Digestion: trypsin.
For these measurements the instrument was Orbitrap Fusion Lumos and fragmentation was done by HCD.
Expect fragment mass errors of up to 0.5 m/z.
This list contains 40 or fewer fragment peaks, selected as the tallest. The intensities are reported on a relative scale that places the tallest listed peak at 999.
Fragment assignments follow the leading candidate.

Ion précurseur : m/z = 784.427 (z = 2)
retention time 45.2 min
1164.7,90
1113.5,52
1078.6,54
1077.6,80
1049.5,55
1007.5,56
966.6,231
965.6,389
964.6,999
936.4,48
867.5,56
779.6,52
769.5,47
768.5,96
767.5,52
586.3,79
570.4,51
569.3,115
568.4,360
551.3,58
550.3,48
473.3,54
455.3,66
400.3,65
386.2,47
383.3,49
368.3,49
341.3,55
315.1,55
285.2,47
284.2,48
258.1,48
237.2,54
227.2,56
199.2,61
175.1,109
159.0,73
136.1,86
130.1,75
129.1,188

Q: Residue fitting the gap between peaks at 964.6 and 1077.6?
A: The match is leucine or isoleucine (L/I): gap 113.0, residue mass 113.1.

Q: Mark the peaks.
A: 175.1 -> y1+, 400.3 -> y3+, 568.4 -> y5+, 768.5 -> y7+, 867.5 -> y8+, 964.6 -> y9+, 1077.6 -> y10+, 1164.7 -> y11+, 159.0 -> b2+, 383.3 -> y3-NH3+, 550.3 -> y5-H2O+, 551.3 -> y5-NH3+, 386.2 -> b5-H2O+, 473.3 -> b6-H2O+, 586.3 -> b7-H2O+, 569.3 -> y5+ iso1, 769.5 -> y7+ iso1, 965.6 -> y9+ iso1, 1078.6 -> y10+ iso1

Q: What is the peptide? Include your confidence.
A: ASGSTSLPVSIPAPQR - 99%

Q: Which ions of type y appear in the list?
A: y1, y3, y5, y7, y8, y9, y10 and y11.

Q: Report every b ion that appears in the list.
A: b2.